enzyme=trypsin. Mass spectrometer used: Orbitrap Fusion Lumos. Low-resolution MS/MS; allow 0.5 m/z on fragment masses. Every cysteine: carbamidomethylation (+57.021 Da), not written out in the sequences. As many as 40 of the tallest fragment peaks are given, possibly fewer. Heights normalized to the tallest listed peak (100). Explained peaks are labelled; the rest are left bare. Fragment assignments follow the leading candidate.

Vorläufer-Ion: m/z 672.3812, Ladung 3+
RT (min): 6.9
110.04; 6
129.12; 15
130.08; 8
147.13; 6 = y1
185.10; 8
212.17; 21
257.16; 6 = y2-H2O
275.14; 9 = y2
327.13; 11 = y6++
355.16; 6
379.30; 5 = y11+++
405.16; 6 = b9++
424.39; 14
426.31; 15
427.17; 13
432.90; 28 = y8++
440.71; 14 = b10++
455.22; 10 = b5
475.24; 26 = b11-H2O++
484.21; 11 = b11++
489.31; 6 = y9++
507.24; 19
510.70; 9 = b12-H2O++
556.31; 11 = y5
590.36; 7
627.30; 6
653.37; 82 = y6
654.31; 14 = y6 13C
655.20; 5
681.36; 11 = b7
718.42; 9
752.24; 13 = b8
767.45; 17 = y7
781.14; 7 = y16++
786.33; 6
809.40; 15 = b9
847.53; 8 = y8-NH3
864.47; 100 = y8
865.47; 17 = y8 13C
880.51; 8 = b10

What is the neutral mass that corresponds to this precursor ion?
In daltons, 2014.122, from (m/z − 1.00728) × 3.

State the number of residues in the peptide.
21 amino acid residues.

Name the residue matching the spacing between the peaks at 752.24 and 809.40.
Peak-to-peak difference 57.16; matches glycine (G), residue mass 57.02.

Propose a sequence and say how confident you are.
KPSAAPEAGASALPNPPALKK
Conf.: 99%